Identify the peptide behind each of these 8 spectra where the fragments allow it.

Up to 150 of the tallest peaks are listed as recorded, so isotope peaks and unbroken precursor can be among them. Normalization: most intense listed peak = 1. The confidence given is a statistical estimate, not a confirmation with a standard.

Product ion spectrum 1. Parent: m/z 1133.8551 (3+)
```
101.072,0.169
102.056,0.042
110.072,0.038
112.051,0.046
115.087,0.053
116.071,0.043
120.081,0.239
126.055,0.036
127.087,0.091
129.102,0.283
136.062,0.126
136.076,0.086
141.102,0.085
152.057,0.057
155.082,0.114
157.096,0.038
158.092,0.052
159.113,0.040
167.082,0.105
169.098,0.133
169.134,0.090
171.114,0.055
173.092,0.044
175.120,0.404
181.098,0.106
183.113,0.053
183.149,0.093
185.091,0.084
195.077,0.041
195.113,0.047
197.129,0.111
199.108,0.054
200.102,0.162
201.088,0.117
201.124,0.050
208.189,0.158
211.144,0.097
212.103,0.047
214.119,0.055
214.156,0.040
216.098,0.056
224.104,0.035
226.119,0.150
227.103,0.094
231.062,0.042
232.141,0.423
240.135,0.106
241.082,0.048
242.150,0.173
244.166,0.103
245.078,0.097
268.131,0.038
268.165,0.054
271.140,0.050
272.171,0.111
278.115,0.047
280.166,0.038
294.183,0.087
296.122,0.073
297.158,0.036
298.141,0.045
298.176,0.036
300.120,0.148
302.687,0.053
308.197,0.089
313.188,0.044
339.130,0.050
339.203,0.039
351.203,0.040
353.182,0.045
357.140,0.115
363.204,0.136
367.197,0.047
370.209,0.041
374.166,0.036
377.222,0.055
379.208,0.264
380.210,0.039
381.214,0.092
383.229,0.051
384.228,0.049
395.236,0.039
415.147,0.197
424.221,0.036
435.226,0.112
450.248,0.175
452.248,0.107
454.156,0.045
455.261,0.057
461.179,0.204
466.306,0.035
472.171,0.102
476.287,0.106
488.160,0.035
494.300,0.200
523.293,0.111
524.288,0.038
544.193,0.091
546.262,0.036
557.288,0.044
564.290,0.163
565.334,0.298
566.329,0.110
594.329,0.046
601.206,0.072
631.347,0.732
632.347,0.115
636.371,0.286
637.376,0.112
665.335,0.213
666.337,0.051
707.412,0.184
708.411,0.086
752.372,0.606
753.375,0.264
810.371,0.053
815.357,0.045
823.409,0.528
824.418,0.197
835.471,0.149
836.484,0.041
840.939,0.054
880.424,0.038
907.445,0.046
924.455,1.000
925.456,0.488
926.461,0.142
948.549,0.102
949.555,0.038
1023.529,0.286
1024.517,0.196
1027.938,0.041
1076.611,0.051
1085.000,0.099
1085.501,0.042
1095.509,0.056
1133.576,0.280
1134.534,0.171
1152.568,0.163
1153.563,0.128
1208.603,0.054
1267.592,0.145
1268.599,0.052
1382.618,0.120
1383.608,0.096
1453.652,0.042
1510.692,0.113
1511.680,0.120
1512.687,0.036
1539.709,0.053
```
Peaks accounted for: none
Suggested sequence: unidentified

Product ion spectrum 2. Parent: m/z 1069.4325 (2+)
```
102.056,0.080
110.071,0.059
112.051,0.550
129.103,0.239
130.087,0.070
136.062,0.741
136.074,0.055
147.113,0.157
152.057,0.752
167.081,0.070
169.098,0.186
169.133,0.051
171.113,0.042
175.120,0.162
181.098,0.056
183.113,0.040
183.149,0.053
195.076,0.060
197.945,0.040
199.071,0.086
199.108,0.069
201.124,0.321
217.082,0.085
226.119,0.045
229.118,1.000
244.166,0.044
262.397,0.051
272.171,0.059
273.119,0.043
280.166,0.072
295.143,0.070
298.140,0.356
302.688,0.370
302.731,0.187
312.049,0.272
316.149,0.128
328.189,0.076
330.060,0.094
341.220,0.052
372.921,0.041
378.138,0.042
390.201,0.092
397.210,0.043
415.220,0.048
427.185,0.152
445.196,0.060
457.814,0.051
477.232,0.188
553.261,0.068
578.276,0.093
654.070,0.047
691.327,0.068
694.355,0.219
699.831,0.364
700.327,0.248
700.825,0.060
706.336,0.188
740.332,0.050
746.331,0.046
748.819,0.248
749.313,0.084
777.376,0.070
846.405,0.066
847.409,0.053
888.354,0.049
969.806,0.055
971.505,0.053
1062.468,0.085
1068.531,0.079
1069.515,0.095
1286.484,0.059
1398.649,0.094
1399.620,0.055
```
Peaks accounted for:
imm(E) 102.056
y1-18 129.103
y1-17 130.087
y1 147.113
a2 201.124
b2 229.118
y3-17 316.149
b3 328.189
PLS[+79.9663] internal 378.138
y4 390.201
b4-18 397.210
b4 415.220
EVSE internal 445.196
y5 477.232
y6 578.276
y8 706.336
y16-98^2 748.819
y16-98^2 iso1 749.313
y9 777.376
y10-98 846.405
y10-98 iso1 847.409
y12-98 1062.468
y14-98 1286.484
Suggested sequence: VEVSEPLS[+79.9663]GSES[+79.9663]AGATSGGEK
Confidence: fair
Other candidates: VEVSEPLS[+79.9663]GS[+79.9663]ESAGATSGGEK [speculative]; VEVSEPLSGS[+79.9663]ES[+79.9663]AGATSGGEK [speculative]

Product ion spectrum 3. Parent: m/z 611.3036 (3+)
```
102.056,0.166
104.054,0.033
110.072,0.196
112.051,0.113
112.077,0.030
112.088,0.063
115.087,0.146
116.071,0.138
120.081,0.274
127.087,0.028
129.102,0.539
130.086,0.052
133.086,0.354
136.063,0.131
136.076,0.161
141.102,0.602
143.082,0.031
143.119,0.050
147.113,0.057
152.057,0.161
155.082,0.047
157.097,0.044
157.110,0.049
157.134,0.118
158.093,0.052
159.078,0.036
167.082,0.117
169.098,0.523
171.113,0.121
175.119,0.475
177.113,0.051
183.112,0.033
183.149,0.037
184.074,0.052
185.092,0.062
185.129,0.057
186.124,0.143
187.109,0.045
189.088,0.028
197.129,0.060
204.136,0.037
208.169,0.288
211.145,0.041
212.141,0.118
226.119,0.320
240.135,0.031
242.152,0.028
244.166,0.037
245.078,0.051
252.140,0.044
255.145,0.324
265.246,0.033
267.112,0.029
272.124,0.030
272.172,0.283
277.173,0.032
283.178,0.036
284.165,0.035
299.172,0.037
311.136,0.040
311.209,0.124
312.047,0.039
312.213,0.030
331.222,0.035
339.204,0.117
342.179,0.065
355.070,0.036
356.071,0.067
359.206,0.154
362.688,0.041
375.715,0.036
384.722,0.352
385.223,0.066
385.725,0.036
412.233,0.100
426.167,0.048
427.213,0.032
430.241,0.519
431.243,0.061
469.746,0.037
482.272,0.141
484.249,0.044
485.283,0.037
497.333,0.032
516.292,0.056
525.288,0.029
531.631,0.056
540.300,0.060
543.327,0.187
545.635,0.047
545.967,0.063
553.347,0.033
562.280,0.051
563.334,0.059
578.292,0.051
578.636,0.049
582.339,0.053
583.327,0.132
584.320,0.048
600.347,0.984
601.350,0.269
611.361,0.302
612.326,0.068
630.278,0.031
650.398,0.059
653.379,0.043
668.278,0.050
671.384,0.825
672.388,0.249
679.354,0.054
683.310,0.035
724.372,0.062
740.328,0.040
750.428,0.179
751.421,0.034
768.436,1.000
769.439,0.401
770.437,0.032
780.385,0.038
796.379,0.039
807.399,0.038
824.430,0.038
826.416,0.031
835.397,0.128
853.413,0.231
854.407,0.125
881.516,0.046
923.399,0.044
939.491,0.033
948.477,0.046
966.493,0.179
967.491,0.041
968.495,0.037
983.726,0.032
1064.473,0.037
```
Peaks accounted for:
imm(E) 102.056
imm(R-17) 112.088
GP-28 internal 127.087
b3-18^2 141.102
a2 143.119
GP internal 155.082
PS-28 internal 157.097
y1-18 157.110
LA-28 internal 157.134
y1-17 158.093
AS internal 159.078
PS-18 internal 167.082
PA internal 169.098
b2 171.113
y1 175.119
LP-28 internal 183.149
PS internal 185.092
LA internal 185.129
GK internal 186.124
LP internal 211.145
PAG internal 226.119
AGL internal 242.152
DE internal 245.078
y2-17 255.145
y2 272.172
KGP internal 283.178
b4-17 339.204
y3-17 342.179
y3 359.206
b8-98^2 362.688
y8-18^2 375.715
y8^2 384.722
y8^2 iso1 385.223
y8^2 iso2 385.725
y4-18 412.233
y4 430.241
y4 iso1 431.243
y5 543.327
y6-18 582.339
y6-17 583.327
y6-17 iso1 584.320
y6 600.347
y6 iso1 601.350
y7-18 653.379
y7 671.384
y7 iso1 672.388
y8-18 750.428
y8-18 iso1 751.421
y8 768.436
y8 iso1 769.439
y8 iso2 770.437
b9-98 853.413
b9-98 iso1 854.407
y9 881.516
b10-98 966.493
b10-98 iso1 967.491
b10-98 iso2 968.495
b10 1064.473
Suggested sequence: LGKGPSS[+79.9663]DELPAGLASPR
Confidence: fair
Other candidates: LGKGPS[+79.9663]SDELPAGLASPR [speculative]

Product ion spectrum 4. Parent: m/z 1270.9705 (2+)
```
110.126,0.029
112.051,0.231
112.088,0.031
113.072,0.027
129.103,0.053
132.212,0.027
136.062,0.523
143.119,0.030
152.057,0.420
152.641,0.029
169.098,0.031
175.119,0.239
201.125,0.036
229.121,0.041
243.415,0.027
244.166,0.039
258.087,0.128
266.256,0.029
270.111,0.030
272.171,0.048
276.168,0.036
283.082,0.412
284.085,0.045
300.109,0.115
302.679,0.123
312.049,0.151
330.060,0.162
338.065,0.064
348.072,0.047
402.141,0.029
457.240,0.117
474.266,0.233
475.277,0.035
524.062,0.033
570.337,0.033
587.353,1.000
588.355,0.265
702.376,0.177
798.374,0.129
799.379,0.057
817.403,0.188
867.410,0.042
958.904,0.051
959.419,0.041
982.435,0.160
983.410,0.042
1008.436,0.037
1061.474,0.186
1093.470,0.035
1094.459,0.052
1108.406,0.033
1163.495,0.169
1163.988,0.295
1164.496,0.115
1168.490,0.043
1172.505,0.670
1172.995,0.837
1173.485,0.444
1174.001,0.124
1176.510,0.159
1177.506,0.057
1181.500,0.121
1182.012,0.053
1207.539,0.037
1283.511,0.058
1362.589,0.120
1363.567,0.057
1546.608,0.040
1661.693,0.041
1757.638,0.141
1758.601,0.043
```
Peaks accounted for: none
Suggested sequence: none found

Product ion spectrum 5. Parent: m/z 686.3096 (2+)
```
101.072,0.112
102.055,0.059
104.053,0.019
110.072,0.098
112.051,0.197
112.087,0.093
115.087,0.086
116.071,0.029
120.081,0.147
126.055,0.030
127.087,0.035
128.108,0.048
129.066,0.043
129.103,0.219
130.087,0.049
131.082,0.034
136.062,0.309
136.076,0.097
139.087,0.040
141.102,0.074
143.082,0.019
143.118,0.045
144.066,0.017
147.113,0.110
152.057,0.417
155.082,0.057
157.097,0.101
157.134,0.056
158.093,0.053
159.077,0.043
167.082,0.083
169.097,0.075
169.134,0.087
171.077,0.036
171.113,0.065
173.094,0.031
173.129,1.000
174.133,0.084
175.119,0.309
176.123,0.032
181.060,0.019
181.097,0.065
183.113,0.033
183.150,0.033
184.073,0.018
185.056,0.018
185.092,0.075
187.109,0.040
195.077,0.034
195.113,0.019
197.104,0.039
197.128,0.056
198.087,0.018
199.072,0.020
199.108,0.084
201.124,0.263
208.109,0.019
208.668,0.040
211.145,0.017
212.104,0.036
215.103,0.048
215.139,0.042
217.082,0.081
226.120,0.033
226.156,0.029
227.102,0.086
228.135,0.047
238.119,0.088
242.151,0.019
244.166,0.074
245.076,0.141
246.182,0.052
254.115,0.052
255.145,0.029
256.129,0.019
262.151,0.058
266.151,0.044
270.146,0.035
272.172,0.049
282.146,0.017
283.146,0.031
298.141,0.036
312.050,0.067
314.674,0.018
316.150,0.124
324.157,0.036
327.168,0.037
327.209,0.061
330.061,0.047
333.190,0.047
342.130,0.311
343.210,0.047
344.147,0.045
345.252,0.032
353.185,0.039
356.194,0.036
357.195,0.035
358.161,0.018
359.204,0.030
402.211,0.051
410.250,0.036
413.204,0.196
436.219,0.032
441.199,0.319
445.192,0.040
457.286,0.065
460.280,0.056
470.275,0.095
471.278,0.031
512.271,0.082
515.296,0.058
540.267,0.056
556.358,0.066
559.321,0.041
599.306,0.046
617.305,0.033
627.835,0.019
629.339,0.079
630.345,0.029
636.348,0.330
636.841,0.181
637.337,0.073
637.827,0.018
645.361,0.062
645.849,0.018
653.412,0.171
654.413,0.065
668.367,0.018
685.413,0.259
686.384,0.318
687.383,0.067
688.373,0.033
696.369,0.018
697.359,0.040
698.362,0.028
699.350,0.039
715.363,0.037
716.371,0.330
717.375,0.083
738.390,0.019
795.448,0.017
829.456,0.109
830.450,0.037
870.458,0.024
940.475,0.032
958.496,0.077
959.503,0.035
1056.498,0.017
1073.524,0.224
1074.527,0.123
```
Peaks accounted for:
imm(E) 102.055
imm(R-17) 112.087
y1-17 158.093
a2 173.129
a2 iso1 174.133
y1 175.119
y1 iso1 176.123
b2-18 183.113
b2 201.124
y2 262.151
b3-18 298.141
b3 316.150
y3 333.190
VDE internal 344.147
DEL internal 358.161
y4-98 402.211
b4 445.192
y5-98 515.296
b5-18 540.267
y6-98 629.339
y6-98 iso1 630.345
y7-98 716.371
y7-98 iso1 717.375
y8-98 829.456
y8-98 iso1 830.450
y9-98 958.496
y9-98 iso1 959.503
y10-98 1073.524
y10-98 iso1 1074.527
Suggested sequence: TVDELSNLS[+79.9663]ASR
Confidence: firm

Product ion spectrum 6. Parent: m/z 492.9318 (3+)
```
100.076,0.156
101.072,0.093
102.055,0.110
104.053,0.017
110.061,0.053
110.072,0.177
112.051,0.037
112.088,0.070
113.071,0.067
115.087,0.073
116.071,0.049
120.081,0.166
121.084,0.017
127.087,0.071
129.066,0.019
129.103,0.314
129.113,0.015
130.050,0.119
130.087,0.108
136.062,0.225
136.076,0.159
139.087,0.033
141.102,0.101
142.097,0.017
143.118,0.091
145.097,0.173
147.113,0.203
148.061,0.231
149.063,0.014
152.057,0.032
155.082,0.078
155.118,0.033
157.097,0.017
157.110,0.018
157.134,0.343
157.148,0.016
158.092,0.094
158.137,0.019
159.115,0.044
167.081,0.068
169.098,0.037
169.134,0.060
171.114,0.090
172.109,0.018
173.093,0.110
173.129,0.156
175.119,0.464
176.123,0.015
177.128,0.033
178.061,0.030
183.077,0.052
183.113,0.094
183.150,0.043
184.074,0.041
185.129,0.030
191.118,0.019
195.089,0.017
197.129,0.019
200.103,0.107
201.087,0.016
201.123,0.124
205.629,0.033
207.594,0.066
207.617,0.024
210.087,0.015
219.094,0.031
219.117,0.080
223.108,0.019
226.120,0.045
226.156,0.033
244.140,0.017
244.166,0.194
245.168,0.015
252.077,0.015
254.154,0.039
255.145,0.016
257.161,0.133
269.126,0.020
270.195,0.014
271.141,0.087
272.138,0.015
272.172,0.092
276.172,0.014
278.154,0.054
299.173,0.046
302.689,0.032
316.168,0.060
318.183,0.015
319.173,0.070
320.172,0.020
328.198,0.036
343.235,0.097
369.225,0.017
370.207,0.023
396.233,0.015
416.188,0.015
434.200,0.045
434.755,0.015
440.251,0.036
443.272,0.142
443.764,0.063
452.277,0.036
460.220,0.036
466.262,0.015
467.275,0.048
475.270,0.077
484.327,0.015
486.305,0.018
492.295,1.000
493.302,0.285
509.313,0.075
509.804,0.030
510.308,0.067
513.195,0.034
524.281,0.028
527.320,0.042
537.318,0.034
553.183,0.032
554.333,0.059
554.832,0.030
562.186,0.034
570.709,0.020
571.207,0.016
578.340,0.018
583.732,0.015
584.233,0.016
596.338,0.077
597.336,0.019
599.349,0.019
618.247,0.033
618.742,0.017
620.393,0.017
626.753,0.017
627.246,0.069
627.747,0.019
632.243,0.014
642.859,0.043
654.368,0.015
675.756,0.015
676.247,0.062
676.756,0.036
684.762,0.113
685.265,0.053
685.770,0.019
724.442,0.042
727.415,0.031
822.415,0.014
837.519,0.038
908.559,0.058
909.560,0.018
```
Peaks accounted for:
imm(Q) 101.072
y1-18 129.103
y1-17 130.087
a2 145.097
y1 147.113
b2-18 155.082
b2 173.093
a3 244.166
a3 iso1 245.168
y3 343.235
y5-18 509.313
y5 527.320
y11-98^2 554.333
y11-98^2 iso1 554.832
y6-98 596.338
y6-98 iso1 597.336
y7-98 724.442
y7 822.415
y8-98 837.519
y9-98 908.559
y9-98 iso1 909.560
Suggested sequence: ATVAQALKS[+79.9663]PSPVK
Confidence: fair
Other candidates: ATVAQALKSPS[+79.9663]PVK [speculative]

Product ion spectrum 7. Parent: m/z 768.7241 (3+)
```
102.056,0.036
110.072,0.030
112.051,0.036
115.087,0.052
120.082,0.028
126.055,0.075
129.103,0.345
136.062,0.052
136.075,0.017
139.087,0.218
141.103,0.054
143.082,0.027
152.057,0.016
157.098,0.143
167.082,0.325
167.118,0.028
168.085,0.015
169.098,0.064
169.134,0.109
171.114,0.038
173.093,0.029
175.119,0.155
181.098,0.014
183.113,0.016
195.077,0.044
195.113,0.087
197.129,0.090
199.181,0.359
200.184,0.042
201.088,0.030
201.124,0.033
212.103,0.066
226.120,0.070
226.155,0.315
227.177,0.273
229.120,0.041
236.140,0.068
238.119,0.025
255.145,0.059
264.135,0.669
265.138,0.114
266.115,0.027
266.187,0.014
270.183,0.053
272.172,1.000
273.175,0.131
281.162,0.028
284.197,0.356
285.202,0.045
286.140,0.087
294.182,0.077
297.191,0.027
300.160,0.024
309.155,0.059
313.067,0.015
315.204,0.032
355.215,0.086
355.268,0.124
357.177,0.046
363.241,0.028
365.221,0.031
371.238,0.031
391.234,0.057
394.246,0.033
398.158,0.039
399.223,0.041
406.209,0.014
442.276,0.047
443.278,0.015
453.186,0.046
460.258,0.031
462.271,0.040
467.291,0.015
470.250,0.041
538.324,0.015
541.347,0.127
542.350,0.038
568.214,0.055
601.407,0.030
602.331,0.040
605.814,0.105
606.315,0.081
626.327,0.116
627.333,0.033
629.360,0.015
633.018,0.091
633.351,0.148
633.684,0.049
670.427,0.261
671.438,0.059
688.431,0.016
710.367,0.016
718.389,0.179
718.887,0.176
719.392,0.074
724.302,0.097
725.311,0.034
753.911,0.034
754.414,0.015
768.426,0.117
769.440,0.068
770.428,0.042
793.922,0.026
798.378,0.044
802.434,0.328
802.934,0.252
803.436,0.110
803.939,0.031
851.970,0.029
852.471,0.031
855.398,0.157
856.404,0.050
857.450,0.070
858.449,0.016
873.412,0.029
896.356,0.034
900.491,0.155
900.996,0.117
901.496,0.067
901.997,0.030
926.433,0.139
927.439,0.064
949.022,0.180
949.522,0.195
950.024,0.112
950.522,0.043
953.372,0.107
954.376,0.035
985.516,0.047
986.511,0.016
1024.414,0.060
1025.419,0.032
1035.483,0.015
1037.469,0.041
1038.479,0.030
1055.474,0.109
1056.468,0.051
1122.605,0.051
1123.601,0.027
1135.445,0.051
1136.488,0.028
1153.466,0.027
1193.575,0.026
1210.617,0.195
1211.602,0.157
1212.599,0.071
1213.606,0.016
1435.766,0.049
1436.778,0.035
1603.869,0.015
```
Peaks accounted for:
a2 115.087
b2 143.082
y1 175.119
b3-98 212.103
y2-17 255.145
VAV internal 270.183
y2 272.172
y2 iso1 273.175
DVA internal 286.140
PPV internal 294.182
APK internal 297.191
b4-98 309.155
PVPA internal 365.221
y3 371.238
PPPV internal 391.234
PAPK internal 394.246
b5-98 406.209
y4 442.276
y4 iso1 443.278
PPVPA internal 462.271
y5 541.347
y5 iso1 542.350
b7-98 602.331
y11^2 605.814
y11^2 iso1 606.315
y13^2 718.389
y13^2 iso1 718.887
y13^2 iso2 719.392
y14^2 753.911
y14^2 iso1 754.414
y7 770.428
y15-17^2 793.922
y15^2 802.434
y15^2 iso1 802.934
y15^2 iso2 803.436
y15^2 iso3 803.939
y16^2 851.970
y16^2 iso1 852.471
y8 857.450
y8 iso1 858.449
b17-17^2 873.412
y17^2 900.491
y17^2 iso1 900.996
y17^2 iso2 901.496
y17^2 iso3 901.997
y18^2 949.022
y18^2 iso1 949.522
y18^2 iso2 950.024
y18^2 iso3 950.522
y9 985.516
y9 iso1 986.511
y11 1210.617
y11 iso1 1211.602
y11 iso2 1212.599
y11 iso3 1213.606
y13 1435.766
y13 iso1 1436.778
y15 1603.869
Suggested sequence: AAS[+79.9663]PPPVPAPKPQQSNDVAVPR picked at isotope +1
Confidence: firm

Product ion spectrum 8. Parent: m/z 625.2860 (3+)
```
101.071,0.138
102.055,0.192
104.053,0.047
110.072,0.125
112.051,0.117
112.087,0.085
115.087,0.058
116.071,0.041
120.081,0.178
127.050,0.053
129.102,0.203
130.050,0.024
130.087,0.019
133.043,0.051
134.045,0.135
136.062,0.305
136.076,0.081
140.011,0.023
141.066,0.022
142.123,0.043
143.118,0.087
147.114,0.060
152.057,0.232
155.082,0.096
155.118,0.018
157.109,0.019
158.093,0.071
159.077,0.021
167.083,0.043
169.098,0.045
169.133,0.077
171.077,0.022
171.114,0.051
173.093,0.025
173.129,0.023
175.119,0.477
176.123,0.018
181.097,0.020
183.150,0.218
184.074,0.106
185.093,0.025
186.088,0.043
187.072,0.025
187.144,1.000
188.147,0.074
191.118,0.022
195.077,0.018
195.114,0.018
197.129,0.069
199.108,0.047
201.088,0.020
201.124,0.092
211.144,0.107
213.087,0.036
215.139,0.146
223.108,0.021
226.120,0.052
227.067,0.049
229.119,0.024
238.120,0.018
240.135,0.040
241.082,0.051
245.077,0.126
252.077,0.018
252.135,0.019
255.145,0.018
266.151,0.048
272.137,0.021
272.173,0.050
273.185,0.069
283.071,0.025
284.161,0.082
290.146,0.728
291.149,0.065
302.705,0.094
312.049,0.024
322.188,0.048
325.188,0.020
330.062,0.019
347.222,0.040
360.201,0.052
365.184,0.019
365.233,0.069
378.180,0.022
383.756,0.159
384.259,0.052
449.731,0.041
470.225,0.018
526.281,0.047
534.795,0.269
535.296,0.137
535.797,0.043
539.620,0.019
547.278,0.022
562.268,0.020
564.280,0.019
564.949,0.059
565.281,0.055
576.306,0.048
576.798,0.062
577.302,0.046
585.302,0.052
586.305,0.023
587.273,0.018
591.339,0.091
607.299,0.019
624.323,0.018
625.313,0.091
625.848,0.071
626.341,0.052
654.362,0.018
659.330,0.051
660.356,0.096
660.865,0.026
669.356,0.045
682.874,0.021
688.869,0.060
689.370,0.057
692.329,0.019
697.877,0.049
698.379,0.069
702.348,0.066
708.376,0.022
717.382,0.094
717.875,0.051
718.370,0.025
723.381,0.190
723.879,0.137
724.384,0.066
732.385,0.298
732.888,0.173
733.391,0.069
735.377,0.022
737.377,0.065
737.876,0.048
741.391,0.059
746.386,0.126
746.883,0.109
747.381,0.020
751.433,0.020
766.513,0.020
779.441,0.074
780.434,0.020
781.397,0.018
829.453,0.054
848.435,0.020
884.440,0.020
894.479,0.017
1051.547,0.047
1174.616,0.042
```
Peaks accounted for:
imm(R-17) 112.087
y1-18 157.109
y1-17 158.093
y1 175.119
y1 iso1 176.123
a2 187.144
a2 iso1 188.147
b2-18 197.129
b2 215.139
y2-18 272.137
b3-98 284.161
y2 290.146
y2 iso1 291.149
y9-17^2 526.281
y9^2 534.795
y9^2 iso1 535.296
y9^2 iso2 535.797
y5-18 587.273
y10^2 591.339
y13-98^2 697.877
y13-98^2 iso1 698.379
y6 702.348
y9-17 1051.547
Suggested sequence: TLS[+79.9663]GSS[+79.9663]LPIRPLSDDR
Confidence: speculative
Other candidates: TLS[+79.9663]GS[+79.9663]SLPIRPLSDDR [speculative]; T[+79.9663]LSGS[+79.9663]SLPIRPLSDDR [speculative]; T[+79.9663]LSGSS[+79.9663]LPIRPLSDDR [speculative]

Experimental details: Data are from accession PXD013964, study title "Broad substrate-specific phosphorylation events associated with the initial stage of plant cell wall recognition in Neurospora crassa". The origin of the sample is Neurospora crassa. Source instrument: Q Exactive.